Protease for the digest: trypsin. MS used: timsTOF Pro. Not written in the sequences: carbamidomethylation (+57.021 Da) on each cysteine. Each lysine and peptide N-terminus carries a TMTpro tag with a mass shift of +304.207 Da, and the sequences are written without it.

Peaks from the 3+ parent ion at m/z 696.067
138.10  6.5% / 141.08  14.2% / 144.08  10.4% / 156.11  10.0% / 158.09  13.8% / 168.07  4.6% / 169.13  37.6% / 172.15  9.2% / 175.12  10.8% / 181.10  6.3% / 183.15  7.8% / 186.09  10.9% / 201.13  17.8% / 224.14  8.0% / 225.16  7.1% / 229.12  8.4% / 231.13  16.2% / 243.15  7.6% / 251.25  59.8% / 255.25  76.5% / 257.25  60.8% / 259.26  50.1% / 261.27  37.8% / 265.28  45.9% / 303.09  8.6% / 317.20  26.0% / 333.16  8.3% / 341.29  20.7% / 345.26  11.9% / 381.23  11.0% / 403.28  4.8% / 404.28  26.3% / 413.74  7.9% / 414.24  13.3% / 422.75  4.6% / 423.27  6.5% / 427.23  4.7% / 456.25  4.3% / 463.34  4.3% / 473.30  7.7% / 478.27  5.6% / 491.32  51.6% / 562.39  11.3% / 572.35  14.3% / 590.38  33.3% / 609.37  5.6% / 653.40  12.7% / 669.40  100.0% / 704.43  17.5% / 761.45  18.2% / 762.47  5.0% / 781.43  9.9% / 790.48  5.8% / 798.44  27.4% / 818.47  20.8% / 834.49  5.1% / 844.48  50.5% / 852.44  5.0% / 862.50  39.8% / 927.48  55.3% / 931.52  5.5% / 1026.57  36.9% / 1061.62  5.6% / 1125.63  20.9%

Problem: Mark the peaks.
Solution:
ion	m/z
y1 +R	175.12
y5	572.35
y6 +P	669.40
y7 +E	798.44
y8 +E	927.48
y9 +V	1026.57
y10 +V	1125.63
b1 +V	404.28
b2 +S	491.32
b3 +V	590.38
b4 +N	704.43
b5 +G	761.45
b6 +T	862.50
y1-NH3	158.09
y4-NH3	456.25
b2-H2O	473.30
b6-H2O	844.48
a3	562.39
GQ internal	186.09

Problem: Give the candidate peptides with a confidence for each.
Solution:
1. VSVNGTVVVEEPVGQLR (99%)

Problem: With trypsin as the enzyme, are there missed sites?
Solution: No missed cleavages.

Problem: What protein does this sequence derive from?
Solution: Phosphoribosylformylglycinamidine synthase (Pfas, A0A8C2QDY9), residues 992 to 1008 (not unique: other genes encoding it, 1).